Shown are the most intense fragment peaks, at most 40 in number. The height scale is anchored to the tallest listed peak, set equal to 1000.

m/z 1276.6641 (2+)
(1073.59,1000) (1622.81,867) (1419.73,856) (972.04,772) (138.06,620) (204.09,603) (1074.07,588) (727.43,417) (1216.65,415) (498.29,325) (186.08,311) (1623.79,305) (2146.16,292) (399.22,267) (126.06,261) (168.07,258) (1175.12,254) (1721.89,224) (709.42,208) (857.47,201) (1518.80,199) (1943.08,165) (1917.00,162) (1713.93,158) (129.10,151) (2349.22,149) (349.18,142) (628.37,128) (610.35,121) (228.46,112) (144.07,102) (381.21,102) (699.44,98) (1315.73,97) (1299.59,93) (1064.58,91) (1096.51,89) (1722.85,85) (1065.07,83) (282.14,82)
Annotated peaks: no assignments
Top hit: no peptide assigned
Observed mass: 2551.314 Da

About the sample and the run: The biological source of the sample is Homo sapiens. The sample: strain: HEK-293T; material: nuclear extract; extract: mNeonGreen-Trap immunoprecipitation. The digestion used trypsin. For these measurements the instrument was Orbitrap Exploris 480 and fragmentation was done by HCD.